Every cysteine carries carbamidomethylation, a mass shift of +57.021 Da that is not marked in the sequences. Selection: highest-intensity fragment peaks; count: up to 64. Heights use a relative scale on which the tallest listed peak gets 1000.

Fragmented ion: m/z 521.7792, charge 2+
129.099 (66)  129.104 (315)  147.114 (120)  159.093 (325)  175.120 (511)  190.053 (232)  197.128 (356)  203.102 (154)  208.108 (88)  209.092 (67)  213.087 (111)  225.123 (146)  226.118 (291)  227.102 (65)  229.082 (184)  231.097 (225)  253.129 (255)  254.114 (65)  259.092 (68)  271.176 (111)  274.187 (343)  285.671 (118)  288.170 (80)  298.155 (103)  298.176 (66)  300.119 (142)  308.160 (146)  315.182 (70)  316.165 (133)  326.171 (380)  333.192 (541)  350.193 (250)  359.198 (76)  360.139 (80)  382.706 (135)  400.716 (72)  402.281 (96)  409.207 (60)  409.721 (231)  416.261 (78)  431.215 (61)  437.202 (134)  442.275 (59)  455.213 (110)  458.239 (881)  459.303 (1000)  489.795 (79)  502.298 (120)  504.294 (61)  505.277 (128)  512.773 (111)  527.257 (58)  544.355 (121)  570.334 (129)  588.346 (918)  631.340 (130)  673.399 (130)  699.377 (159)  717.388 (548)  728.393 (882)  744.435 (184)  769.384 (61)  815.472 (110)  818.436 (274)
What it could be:
1. [Gln->pyro-Glu]-QLTEEGKVR: 0.99
Modifications: cyclisation to pyroglutamate on the N-terminus
Molecular formula: C44H75N13O16
Mass error: -1.6 ppm
Matched intensity: 51%
Bonds covered: 7 of 8
Source protein: Protein FAM151A (FAM151A, Q8WW52)
Residues: 159-167
Order not fixed by the main ion series: Q1-L2
Identified fragments: y1 = 175.120, a2 = 197.128, int(TE-CO) = 203.102, int(TE-H2O) = 213.087, b2 = 225.123, int(TE) = 231.097, int(EE) = 259.092, y2 = 274.187, y5-H2O(2+) = 285.671, a3 = 298.176, b3-H2O = 308.160, b3 = 326.171, y6-H2O(2+) = 350.193, y6(2+) = 359.198, int(TEE) = 360.139, y7-H2O(2+) = 400.716, y3 = 402.281, y7(2+) = 409.721, b4-H2O = 437.202, y4-NH3 = 442.275, b4 = 455.213, y4 = 459.303, precursor-H2O(2+) = 512.773, y5-H2O = 570.334, y5 = 588.346, y6-H2O = 699.377, y6 = 717.388, y7 = 818.436

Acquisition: The sample was sourced from Homo sapiens. Sample details: clinical group: histologically normal; time: fetal; material: gut; extract: basic reversed-phase peptide fractionation; method: basic reversed-phase fractionation, LTQ Orbitrap Elite; fraction: 07. The digesting enzyme was trypsin. Fragmentation technique: HCD.